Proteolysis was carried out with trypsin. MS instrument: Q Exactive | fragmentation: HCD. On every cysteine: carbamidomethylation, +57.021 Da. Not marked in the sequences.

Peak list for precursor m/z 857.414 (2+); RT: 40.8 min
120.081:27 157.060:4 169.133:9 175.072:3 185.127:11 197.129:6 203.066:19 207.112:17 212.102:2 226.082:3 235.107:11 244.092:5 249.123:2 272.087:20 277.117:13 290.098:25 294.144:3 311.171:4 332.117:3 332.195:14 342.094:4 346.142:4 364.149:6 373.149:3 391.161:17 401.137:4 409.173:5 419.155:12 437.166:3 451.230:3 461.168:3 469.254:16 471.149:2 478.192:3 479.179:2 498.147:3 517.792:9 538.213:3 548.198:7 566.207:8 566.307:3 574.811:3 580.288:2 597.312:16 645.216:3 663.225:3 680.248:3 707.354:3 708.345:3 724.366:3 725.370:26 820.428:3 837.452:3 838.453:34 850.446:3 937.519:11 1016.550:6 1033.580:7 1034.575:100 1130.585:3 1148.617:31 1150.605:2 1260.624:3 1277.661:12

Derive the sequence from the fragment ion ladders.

The precursor's neutral mass is 1712.813 Da, given m/z 857.414 and charge 2+.

y series, C-terminal residue first, counted from water plus a proton (19.018):
y1 185.127: +166.109 = R(+10.01)
y2 332.195: +147.068 = F
y3 469.254: +137.059 = H
y4 597.312: +128.058 = Q
y5 725.370: +128.058 = Q
y6 838.453: +113.083 = L/I
y7 937.519: +99.066 = V
y8 1034.575: +97.056 = P
y9 1148.617: +114.042 = N
y10 1277.661: +129.044 = E
Gap from the last y ion to MH+: 436.16 = a gap, left open

Series: b; read from: N-terminus; start: a proton (1.007):
b2 203.066: +202.059 = possibly A + M, or D + S (order not shown)
b3 290.098: +87.032 = S
b4 437.166: +147.068 = F
b5 566.207: +129.041 = E
b6 680.248: +114.041 = N

The steps fix <202.059>SFENPVLQQHFR(+10.01), where a mass stands for residues that they leave open. Leu and Ile weigh the same, so both are written L.

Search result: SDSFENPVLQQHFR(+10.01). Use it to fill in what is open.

SD weighs 202.059, for the gap of 202.059.
Peptide mass: 1712.815 Da (calculated).

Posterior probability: 99%
Labelled peaks:
120.081: imm. F
169.133: int PV-28
175.072: a2
185.127: y1
197.129: int PV
203.066: b2
207.112: int SF-28
212.102: int NP
226.082: int EN-18
235.107: int SF
244.092: int EN
249.123: int FE-28
272.087: b3-18
277.117: int FE
290.098: b3
311.171: int NPV
332.195: y2
364.149: int SFE
373.149: int FEN-18
391.161: int FEN
409.173: a4
419.155: b4-18
437.166: b4
469.254: y3
478.192: int SFEN
479.179: int DSFE
517.792: y8(2+)
538.213: a5
548.198: b5-18
566.207: b5
574.811: y9(2+)
580.288: y4-17
597.312: y4
663.225: b6-17
680.248: b6
708.345: y5-17
725.370: y5
838.453: y6
937.519: y7
1034.575: y8
1148.617: y9
1260.624: y10-17
1277.661: y10